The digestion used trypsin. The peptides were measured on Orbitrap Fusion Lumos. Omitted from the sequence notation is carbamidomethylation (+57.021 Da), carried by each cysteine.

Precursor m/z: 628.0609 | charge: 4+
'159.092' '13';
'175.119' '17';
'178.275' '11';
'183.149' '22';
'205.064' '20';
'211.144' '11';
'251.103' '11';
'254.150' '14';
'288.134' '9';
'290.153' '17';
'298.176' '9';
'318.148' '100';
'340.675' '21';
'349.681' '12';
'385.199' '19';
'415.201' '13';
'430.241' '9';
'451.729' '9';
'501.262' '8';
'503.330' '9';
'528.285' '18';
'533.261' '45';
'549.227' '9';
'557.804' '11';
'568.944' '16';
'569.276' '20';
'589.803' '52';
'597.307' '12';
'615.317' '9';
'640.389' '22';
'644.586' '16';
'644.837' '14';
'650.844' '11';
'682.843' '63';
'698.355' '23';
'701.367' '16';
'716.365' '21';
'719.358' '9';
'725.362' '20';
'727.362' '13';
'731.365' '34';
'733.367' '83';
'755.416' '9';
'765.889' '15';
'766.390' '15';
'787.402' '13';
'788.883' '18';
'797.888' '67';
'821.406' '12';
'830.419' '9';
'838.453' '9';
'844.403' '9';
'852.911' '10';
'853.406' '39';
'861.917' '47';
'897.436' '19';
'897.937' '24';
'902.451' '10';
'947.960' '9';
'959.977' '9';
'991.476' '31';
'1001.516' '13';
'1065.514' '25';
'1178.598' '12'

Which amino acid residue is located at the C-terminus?
Residue: arginine (R).

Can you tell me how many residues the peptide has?
Number of residues: 21.

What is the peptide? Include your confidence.
M[Oxidation]GIPLSTAQETWLYM[Oxidation]DHSIKR (high)

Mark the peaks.
175.119 (y1), 503.330 (y4), 640.389 (y5), 755.416 (y6), 902.451 (y7), 451.729 (y7^2+), 1065.514 (y8), 533.261 (y8^2+), 1178.598 (y9), 589.803 (y9^2+), 682.843 (y10^2+), 733.367 (y11^2+), 797.888 (y12^2+), 861.917 (y13^2+), 897.436 (y14^2+), 947.960 (y15^2+), 991.476 (y16^2+), 731.365 (y18^3+), 205.064 (b2), 318.148 (b3), 415.201 (b4), 528.285 (b5), 615.317 (b6), 716.365 (b7), 787.402 (b8), 838.453 (y7-CH4SO), 1001.516 (y8-CH4SO), 501.262 (y8-CH4SO^2+), 557.804 (y9-CH4SO^2+), 650.844 (y10-CH4SO^2+), 701.367 (y11-CH4SO^2+), 765.889 (y12-CH4SO^2+), 788.883 (y12-H2O^2+), 852.911 (y13-H2O^2+), 853.406 (y13-NH3^2+), 254.150 (b3-CH4SO), 597.307 (b6-H2O), 698.355 (b7-H2O), 290.153 (a3), 183.149 (int. IP-CO), 211.144 (int. IP), 288.134 (int. TW), 298.176 (int. PLS), 159.092 (immonium W), 766.390 (y12-CH4SO^2+ isotope), 897.937 (y14^2+ isotope)

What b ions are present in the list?
b2, b3, b4, b5, b6, b7 and b8.

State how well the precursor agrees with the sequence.
+0.2 ppm, based on a calculated m/z of 628.0608.

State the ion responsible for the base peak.
The ion at m/z 318.148 is b3, corresponding to the first 3 residues (MGI), charge 1+.

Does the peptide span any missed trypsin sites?
The chain stayed uncut after K20, which makes 1.